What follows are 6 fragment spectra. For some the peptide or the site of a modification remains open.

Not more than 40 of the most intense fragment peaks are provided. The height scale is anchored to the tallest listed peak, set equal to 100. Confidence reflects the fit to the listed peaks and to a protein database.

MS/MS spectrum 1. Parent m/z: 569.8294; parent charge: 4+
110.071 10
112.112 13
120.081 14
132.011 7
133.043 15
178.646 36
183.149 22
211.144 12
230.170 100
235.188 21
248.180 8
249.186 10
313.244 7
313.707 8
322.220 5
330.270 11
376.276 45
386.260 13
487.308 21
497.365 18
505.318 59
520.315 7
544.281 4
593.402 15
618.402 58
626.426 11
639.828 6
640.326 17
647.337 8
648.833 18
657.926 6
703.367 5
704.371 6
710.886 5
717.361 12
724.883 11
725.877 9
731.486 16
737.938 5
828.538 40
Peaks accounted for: [(376.28, "y1 +K(tmt)"), (505.32, "y2 +E"), (618.40, "y3 +L"), (731.49, "y4 +L"), (828.54, "y5 +P"), (593.40, "y6^2+ +K(tmt)"), (657.93, "y7^2+ +E"), (737.94, "y8^2+ +C(cam)"), (724.88, "b7^2+"), (487.31, "y2-H2O"), (248.18, "b2-H2O^2+"), (647.34, "internal C(cam)EK(tmt)"), (133.04, "imm C(cam)"), (230.17, "tag ion")]
Candidates, best first:
1) (tmt)-LK(ac)EC(cam)C(cam)EK(tmt)PLLEK(tmt) (0.90)
Mods: a TMT 6/10/11-plex tag on the N-terminus, acetylation on K2, carbamidomethylation on C4, carbamidomethylation on C5, a TMT 6/10/11-plex tag on K7 and a TMT 6/10/11-plex tag on K12 | Order not fixed by the main ion series: L1-C4

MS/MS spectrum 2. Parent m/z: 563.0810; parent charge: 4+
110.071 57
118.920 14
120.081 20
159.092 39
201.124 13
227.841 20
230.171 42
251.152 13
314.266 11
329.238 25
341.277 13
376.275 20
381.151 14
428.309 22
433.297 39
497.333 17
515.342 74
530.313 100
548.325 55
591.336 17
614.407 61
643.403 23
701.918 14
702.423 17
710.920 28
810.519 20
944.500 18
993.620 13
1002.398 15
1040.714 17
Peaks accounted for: [(376.28, "y1 +K(tmt)"), (433.30, "y2 +G"), (530.31, "y3 +N(-nh3)"), (643.40, "y4 +L"), (944.50, "y6 +DW"), (329.24, "b1 +(tmt)-V"), (428.31, "b2 +V"), (515.34, "b3 +S"), (614.41, "b4 +V"), (710.92, "b11^2+"), (497.33, "b3-H2O"), (810.52, "b6-H2O"), (701.92, "b11-H2O^2+"), (201.12, "internal TV"), (251.15, "internal LH"), (381.15, "internal HQD"), (110.07, "imm H"), (159.09, "imm W"), (230.17, "tag ion"), (702.42, "b11-H2O^2+ isotope")]
Candidates, best first:
1) (tmt)-VVSVLTVLHQDWLN(-nh3)GK(tmt) (0.75)
2) something unlisted (0.25)

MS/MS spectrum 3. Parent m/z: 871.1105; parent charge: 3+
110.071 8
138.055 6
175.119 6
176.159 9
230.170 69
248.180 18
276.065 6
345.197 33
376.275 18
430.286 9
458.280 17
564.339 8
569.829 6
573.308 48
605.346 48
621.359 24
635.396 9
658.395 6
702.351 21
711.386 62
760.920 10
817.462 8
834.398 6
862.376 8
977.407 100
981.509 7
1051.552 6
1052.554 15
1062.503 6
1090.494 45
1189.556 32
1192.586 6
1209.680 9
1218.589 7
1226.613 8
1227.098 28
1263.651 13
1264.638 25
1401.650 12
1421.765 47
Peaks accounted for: [(376.28, "y1 +K(tmt)"), (564.34, "y3 +GM"), (621.36, "y4 +G"), (569.83, "y6^2+ +C(cam)K(tmt)"), (1209.68, "y7 +A"), (605.35, "y7^2+"), (1421.77, "y9 +PD"), (711.39, "y9^2+"), (760.92, "y10^2+ +V"), (817.46, "y11^2+ +I"), (345.20, "b1 +(tmt)-D"), (458.28, "b2 +I"), (573.31, "b3 +D"), (702.35, "b4 +E"), (862.38, "b5 +C(cam)"), (977.41, "b6 +D"), (1090.49, "b7 +I"), (1189.56, "b8 +V"), (1401.65, "b10 +PD"), (430.29, "a2"), (1062.50, "a7"), (276.07, "internal C(cam)D"), (230.17, "tag ion")]
Candidates, best first:
1) (tmt)-DIDEC(cam)DIVPDAC(cam)K(tmt)GGMK(tmt) as its M+1 isotope (0.99)
Mods: a TMT 6/10/11-plex tag on the N-terminus, carbamidomethylation on C5, carbamidomethylation on C12, a TMT 6/10/11-plex tag on K13 and a TMT 6/10/11-plex tag on K17 | Order not fixed by the main ion series: P9-D10, C12-K13, G15-M16

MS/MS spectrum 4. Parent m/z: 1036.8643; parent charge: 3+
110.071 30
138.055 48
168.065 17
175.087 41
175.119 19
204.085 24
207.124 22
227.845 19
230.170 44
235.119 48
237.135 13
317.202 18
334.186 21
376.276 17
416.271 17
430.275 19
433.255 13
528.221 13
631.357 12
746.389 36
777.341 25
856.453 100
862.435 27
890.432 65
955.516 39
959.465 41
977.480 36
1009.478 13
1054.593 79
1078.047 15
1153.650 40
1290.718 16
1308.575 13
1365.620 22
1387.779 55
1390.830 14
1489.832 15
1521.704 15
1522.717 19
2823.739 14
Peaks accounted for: [(175.12, "y1 +R"), (430.28, "y4 +ALA"), (856.45, "y8"), (955.52, "y9 +V"), (1054.59, "y10 +V"), (1153.65, "y11 +V"), (1290.72, "y12 +H"), (1387.78, "y13 +P"), (317.20, "b1 +(tmt)-S"), (416.27, "b2 +V"), (631.36, "b5 +GAS"), (746.39, "b6 +D"), (890.43, "b8 +GS"), (977.48, "b9 +S"), (1308.58, "b11 +W(ox)E"), (1365.62, "b12 +G"), (1521.70, "b14 +VG"), (959.47, "b9-H2O"), (207.12, "internal PH-CO"), (235.12, "internal PH"), (237.14, "internal HV"), (334.19, "internal PHV"), (433.26, "internal PHVV"), (110.07, "imm H"), (230.17, "tag ion"), (1522.72, "b14 isotope")]
Candidates, best first:
1) (tmt)-SVGASDGSSW(ox)EGVGVTPHVVVPAEEALAR (0.70)
2) something unlisted (0.30)

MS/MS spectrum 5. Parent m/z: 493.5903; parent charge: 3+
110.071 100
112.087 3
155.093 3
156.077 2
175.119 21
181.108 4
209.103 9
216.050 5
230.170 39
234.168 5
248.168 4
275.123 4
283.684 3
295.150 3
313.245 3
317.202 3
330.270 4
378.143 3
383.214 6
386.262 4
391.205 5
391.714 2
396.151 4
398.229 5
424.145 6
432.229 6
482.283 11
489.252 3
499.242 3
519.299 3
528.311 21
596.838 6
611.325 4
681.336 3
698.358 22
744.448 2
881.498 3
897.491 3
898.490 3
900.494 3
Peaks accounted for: [(175.12, "y1 +R"), (383.21, "y3 +AH"), (482.28, "y4 +V"), (611.33, "y5 +E"), (698.36, "y6 +S"), (391.21, "b4^2+"), (499.24, "b6^2+ +SE"), (295.15, "y2-NH3"), (681.34, "y6-NH3"), (317.20, "a1"), (181.11, "internal AH-CO"), (209.10, "internal AH"), (110.07, "imm H"), (112.09, "imm R-NH3"), (230.17, "tag ion")]
Candidates, best first:
1) (tmt)-DAHK(succ)SEVAHR (0.85)
2) something unlisted (0.15)
Mods: a TMT 6/10/11-plex tag on the N-terminus and succinylation on K4 | Order not fixed by the main ion series: D1-K4, A8-H9

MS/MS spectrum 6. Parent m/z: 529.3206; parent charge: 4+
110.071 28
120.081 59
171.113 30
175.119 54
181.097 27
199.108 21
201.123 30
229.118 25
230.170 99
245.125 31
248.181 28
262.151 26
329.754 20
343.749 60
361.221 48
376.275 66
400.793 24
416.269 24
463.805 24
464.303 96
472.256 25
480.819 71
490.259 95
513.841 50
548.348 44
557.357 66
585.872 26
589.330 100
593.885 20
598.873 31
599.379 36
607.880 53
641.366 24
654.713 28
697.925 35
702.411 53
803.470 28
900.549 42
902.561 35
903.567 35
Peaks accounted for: [(175.12, "y1 +R"), (262.15, "y2 +S"), (361.22, "y3 +V"), (490.26, "y4 +E"), (589.33, "y5 +V"), (702.41, "y6 +L"), (803.47, "y7 +T"), (343.75, "b2^2+ +(tmt)-K(tmt)V"), (464.30, "b4^2+ +P(ox)Q"), (513.84, "b5^2+ +V"), (557.36, "b6^2+ +S"), (607.88, "b7^2+ +T"), (245.13, "y2-NH3"), (472.26, "y4-H2O"), (548.35, "b6-H2O^2+"), (598.87, "b7-H2O^2+"), (697.93, "b9-H2O^2+"), (171.11, "internal TP-CO"), (181.10, "internal TP-H2O"), (199.11, "internal TP"), (201.12, "internal VE-CO"), (229.12, "internal VE"), (230.17, "tag ion"), (599.38, "b7-H2O^2+ isotope")]
Candidates, best first:
1) (tmt)-K(tmt)VP(ox)QVSTPTLVEVSR (0.75)
2) something unlisted (0.25)

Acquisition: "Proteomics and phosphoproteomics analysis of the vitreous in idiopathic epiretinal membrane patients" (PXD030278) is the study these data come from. organism=Homo sapiens. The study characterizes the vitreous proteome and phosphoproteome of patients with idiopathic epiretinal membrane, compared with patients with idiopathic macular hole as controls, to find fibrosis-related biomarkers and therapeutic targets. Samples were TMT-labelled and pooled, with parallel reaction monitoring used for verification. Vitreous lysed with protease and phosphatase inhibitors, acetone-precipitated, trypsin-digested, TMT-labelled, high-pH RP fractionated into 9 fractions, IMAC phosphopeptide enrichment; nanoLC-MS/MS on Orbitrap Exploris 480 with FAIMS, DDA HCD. Conditions of this sample: material: vitreous humor. Digestion was done with trypsin. Fragmentation was carried out by HCD, with Orbitrap Exploris 480 as the instrument.